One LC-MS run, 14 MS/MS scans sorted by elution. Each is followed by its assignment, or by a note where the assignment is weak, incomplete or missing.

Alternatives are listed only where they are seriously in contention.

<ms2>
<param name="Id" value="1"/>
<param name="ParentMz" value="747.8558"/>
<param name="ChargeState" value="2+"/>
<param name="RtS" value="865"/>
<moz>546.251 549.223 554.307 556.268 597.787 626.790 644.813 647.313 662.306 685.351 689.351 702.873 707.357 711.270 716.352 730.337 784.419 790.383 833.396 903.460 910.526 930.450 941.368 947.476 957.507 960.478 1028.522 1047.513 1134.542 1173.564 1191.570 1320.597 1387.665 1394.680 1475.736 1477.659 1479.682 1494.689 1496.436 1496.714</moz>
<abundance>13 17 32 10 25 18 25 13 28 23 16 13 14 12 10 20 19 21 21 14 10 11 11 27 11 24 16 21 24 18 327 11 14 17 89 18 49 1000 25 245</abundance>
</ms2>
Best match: TSTASSGLQLGSDDR
Match probability: 90%
Ion assignments:
y6	662.306
y13-18^2	644.813
y9	960.478
y11	1134.542
y7	790.383
y10	1047.513
b9	833.396
y5	549.223
y8	903.460
b14	1320.597

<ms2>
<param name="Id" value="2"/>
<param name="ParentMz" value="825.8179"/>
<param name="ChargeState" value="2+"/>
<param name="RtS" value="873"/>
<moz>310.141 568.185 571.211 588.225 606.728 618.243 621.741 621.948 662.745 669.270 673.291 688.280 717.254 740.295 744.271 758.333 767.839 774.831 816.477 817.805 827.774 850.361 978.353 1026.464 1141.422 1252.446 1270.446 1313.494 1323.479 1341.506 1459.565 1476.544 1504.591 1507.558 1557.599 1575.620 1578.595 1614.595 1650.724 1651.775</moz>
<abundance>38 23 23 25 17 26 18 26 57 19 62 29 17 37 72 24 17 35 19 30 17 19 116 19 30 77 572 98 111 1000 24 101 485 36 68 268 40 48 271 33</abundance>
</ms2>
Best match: DC(cam)SEKNDEYEAYAG
Match probability: 85%
Ion assignments:
b11	1341.506
b10	1270.446
b12	1504.591
b13	1575.620
b8	978.353
b11-18	1323.479
b10-18	1252.446
b12-17^2	744.271
b13-18	1557.599
y6	673.291
b11-17^2	662.745
y3	310.141
b9	1141.422
y12^2	688.280
b9^2	571.211
b6-17	717.254

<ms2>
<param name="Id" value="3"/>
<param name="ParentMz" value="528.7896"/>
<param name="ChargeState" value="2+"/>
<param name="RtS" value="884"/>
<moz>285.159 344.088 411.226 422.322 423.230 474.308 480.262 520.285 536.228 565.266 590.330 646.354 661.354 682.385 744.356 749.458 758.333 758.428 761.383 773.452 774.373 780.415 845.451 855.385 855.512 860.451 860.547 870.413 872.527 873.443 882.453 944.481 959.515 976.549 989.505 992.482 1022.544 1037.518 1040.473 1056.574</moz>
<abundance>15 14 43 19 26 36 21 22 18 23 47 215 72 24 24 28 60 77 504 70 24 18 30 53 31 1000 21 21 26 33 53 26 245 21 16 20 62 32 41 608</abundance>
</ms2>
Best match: PVVDGDVVTR
Match probability: 99%
Ion assignments:
y8	860.451
precursor	1056.574
y7	761.383
y9	959.515
y6	646.354
b9	882.453
b4	411.226
y4	474.308
y7-17	744.356
b6-18	565.266
y9^2	480.262

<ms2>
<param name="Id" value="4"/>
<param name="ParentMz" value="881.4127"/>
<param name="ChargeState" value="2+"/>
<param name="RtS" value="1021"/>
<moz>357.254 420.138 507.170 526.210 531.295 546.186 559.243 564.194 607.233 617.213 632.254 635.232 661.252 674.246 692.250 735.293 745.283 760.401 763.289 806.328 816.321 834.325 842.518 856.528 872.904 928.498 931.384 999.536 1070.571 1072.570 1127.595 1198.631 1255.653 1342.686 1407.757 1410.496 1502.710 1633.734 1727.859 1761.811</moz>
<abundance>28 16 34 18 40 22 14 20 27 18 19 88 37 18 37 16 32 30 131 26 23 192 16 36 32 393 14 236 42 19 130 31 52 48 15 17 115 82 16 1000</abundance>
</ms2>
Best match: GAMC(cam)SGAGAAPAGTAC(pam)PLK
Match probability: 70%
Ion assignments:
precursor	1761.811
y9	928.498
y10	999.536
b10	834.325
b9	763.289
y12	1127.595
y16	1502.710
b7	635.232
y17	1633.734
y14	1255.653
y15	1342.686
y11	1070.571
y4	531.295
b8	692.250
b5	507.170
b9-18	745.283
precursor-17^2	872.904
y13	1198.631
y7	760.401
y3	357.254
a7	607.233
a10	806.328
b10-18	816.321
b6-18	546.186
b6	564.194
b7-18	617.213
b8-18	674.246
a9	735.293
b4	420.138
b11	931.384

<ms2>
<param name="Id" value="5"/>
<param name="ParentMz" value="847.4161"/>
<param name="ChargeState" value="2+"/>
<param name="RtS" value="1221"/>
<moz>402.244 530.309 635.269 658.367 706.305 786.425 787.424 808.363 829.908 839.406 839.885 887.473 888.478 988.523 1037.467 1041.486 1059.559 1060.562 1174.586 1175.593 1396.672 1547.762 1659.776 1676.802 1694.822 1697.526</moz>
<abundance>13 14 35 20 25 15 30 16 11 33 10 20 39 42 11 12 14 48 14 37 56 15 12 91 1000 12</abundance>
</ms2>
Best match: FGSDLDATTQQQLNR
Match probability: 90%
Ion assignments:
y8	988.523
b6	635.269
b7	706.305
y5	658.367
y7	887.473
y6	786.425
y9	1059.559
y10	1174.586
y4	530.309
y3	402.244

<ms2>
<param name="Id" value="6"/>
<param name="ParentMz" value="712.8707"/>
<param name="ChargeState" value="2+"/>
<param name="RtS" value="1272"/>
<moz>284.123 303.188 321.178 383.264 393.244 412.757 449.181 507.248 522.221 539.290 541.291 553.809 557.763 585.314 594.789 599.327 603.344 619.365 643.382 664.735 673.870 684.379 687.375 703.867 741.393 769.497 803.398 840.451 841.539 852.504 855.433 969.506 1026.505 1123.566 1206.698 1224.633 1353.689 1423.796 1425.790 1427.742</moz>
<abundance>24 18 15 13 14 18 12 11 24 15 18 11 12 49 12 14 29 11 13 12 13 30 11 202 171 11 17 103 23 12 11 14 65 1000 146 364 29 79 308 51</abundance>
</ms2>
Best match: SLTPGQ(deam)VGVYTSSK
Match probability: 85%
Ion assignments:
y11	1123.566
y12	1224.633
precursor-18^2	703.867
b9	840.451
y10	1026.505
internal PGQ(deam)	284.123
y3	321.178
y9	969.506

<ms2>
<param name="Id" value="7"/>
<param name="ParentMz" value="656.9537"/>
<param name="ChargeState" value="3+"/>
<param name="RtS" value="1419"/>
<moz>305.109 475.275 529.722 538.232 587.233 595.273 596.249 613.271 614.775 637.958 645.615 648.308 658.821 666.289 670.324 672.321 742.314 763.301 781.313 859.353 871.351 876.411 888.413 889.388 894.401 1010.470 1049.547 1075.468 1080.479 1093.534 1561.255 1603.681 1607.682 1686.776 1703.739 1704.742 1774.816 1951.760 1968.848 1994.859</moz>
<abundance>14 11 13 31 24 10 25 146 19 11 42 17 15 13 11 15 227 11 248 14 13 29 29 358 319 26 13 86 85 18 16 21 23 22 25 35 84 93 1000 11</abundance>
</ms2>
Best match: GHAVDDADIWFEGDEHR
Match probability: 90%
Ion assignments:
precursor	1968.848
y7	889.388
b9	894.401
b8	781.313
y6	742.314
y5	613.271
y8	1075.468
b10	1080.479
y14 M+1	1704.742
y8^2	538.232
y5-17	596.249
y14	1703.739
y8-17^2	529.722
b7	666.289
b8-18	763.301

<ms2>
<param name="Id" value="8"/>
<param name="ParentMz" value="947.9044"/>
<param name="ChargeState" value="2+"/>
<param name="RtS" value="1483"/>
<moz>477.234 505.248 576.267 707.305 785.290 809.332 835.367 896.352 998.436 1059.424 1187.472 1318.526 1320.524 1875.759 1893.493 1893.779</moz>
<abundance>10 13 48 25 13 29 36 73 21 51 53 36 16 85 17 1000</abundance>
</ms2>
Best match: FEDLAMQYSDC(cam)NSGTR isolated at M+1
Match probability: 90%
Ion assignments:
precursor	1893.779
y8	896.352
y10	1187.472
y9	1059.424
b5	576.267
b7	835.367
y11	1318.526
y7	809.332
b6	707.305
b8	998.436

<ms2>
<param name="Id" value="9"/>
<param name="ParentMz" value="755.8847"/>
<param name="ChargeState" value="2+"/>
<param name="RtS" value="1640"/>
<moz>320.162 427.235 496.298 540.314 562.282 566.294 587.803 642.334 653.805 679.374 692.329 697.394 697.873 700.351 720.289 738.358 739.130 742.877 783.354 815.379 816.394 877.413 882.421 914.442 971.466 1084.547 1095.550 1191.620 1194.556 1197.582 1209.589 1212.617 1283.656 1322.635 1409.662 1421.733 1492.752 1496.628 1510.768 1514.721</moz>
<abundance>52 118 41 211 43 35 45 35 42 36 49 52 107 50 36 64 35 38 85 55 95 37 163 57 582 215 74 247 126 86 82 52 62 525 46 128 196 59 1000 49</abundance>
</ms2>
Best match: LNAQIGVDTHAAMVA
Match probability: 99%
Ion assignments:
y10	971.466
b13	1322.635
b12	1191.620
y11	1084.547
b5	540.314
b14	1421.733
b4	427.235
y13	1283.656
y9	914.442
y8	815.379
y3	320.162
y12	1212.617
y7	700.351
b12-17^2	587.803
b7-17	679.374
y13^2	642.334

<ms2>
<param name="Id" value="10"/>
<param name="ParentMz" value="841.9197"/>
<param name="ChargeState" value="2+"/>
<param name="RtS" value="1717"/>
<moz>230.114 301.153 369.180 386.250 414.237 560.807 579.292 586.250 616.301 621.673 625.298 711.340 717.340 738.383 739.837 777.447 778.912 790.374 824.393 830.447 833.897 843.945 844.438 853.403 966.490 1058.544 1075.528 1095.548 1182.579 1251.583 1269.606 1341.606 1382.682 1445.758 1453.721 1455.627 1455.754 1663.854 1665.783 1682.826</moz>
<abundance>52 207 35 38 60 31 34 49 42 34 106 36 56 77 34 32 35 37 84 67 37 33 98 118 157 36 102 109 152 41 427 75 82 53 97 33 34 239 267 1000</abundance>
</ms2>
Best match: TQAISSELDLSYAER
Match probability: 99%
Ion assignments:
precursor	1682.826
y11	1269.606
b3	301.153
y8	966.490
y10	1182.579
y7	853.403
y9	1095.548
y5	625.298
y13	1453.721
y12	1382.682
y6	738.383
b4	414.237
b7	717.340
b2	230.114
y11-18	1251.583
b10	1058.544

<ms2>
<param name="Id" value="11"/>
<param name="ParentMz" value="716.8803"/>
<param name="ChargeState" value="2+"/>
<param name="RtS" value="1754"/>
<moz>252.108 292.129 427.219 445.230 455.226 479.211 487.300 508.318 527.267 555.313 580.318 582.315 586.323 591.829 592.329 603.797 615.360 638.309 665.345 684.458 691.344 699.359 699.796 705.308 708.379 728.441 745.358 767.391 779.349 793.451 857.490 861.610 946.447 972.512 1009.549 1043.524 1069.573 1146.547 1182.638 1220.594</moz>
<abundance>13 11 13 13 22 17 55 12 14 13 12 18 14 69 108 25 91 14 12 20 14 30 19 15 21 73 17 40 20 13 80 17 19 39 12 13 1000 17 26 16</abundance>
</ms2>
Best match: SYLPDEIQAIQR
Match probability: 99%
Ion assignments:
y9	1069.573
y5	615.360
y7	857.490
y6	728.441
y10^2	591.829
y4	487.300
y8	972.512
y10	1182.638
b8	946.447
b6	705.308

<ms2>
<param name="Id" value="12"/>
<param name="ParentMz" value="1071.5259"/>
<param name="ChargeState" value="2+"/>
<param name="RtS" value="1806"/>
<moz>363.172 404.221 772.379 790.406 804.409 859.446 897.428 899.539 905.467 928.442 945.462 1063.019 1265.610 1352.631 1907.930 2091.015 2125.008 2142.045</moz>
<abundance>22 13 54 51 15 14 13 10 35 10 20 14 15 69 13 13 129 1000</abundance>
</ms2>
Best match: YAQLNTVSSSWTDATLQQ(deam)K
Match probability: 45%
Competing matches: YAQLNTVSSSWTDATLQ(deam)QK, 45%
Ion assignments under the best match:
precursor	2142.045
y12	1352.631
b7	790.406
y8	905.467
b3	363.172
y17-18^2	945.462
y7	804.409
y11	1265.610
b8-18	859.446
precursor-17^2	1063.019
y3	404.221
y17	1907.930

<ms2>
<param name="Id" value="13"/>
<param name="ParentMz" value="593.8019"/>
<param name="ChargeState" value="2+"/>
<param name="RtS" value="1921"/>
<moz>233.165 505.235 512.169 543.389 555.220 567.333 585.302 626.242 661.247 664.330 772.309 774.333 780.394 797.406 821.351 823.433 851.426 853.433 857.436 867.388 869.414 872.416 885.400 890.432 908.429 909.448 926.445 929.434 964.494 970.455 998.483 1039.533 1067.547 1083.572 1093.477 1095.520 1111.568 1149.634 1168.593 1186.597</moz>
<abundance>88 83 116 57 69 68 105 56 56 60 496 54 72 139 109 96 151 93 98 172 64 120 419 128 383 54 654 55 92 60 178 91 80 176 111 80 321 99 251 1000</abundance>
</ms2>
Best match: FIEDDKILLG with an aluminium ion in place of three protons (+23.958 Da); the site is not settled
Match probability: 90%
Ion assignments:
precursor	1186.597
y8	926.445
b6	772.309
b7	885.400
y8-18	908.429
b9	1111.568
b8	998.483
a9	1083.572
b7-18	867.388
y7	797.406
y9	1039.533
a2	233.165
b4	505.235
y5	543.389

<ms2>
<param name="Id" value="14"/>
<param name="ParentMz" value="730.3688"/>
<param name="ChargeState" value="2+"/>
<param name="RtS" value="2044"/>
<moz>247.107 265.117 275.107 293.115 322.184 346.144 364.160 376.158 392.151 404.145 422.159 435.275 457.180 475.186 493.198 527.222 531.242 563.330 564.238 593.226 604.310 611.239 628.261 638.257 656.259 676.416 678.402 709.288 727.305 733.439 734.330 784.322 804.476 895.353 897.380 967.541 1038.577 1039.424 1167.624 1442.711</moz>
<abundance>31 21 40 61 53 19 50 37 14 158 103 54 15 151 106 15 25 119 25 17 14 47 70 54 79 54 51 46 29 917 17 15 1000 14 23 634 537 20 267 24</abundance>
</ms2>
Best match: EYEAYAGLQLFR
Match probability: 99%
Ion assignments:
y7	804.476
y6	733.439
y8	967.541
y9	1038.577
y10	1167.624
b3-18	404.145
b4-18	475.186
y4	563.330
b4	493.198
b3	422.159
b5	656.259
a5	628.261
b2	293.115
b5-18	638.257
y3	435.275
y5	676.416
y2	322.184
b6-18	709.288
b2-18	275.107
b6	727.305
a2	265.117
b7	784.322

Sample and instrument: The biological material was derived from Phytophthora nicotianae. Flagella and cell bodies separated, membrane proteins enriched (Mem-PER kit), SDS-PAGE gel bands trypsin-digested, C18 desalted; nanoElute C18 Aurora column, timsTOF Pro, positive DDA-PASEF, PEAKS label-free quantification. Conditions of this sample: material: zoospore flagella membrane fraction; time: zoospore stage; medium: V8 liquid medium, then 2% water agar for 7 days, zoospores released in water; extract: membrane-enriched (Mem-PER), SDS-PAGE gel band in-gel tryptic digest. For digestion, trypsin was used. Instrument = timsTOF Pro.